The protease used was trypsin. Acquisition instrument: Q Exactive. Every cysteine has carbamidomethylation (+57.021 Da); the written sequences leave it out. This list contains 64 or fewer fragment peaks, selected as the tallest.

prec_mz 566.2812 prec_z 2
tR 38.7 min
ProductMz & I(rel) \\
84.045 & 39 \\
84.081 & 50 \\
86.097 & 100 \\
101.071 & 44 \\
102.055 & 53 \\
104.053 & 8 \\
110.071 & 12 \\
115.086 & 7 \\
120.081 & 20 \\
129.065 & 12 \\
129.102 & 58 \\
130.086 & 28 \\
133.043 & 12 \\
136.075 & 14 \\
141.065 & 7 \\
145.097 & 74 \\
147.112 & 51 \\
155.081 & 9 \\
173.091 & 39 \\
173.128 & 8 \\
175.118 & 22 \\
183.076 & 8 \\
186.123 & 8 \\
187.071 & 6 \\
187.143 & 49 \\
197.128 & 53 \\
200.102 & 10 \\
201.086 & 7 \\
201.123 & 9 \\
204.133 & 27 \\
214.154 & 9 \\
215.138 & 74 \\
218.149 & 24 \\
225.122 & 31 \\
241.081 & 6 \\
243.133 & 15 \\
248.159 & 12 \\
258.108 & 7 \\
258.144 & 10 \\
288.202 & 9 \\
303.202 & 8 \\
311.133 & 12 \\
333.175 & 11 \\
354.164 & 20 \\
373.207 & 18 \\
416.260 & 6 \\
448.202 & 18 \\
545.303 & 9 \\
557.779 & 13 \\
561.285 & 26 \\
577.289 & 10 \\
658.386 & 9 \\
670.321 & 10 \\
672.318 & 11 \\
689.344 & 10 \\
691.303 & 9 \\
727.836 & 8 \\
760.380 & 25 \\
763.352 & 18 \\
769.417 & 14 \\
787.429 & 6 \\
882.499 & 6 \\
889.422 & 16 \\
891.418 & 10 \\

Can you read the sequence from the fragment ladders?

Neutral mass 1130.548 Da (precursor m/z 566.2812, 2+).

Reading from the C-terminal end, the y series starts at water plus a proton (19.018):
y1 175.118: +156.100 = R
y2 288.202: +113.084 = L/I
y3 416.260: +128.058 = Q
y4 545.303: +129.043 = E
y5 658.386: +113.083 = L/I
y6 787.429: +129.043 = E
How far from the last y ion to MH+? 344.13 = a gap (residues unknown)

Together the steps give <gap 344.13>ELEQLR, with each open stretch written as its mass. L stands for leucine or isoleucine, which have the same mass.

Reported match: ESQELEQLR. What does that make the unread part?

344.13 = ESQ (calculated 344.133)
Peptide mass: 1130.557 Da (calculated).

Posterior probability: 0.90
Fragment assignments:
ion	m/z
imm E-H2O	84.045
imm L/I	86.097
imm Q	101.071
a1+	102.055
y1+	175.118
y2+	288.202
y3+	416.260
y4+	545.303
y5+	658.386
y6-H2O+	769.417
y6+	787.429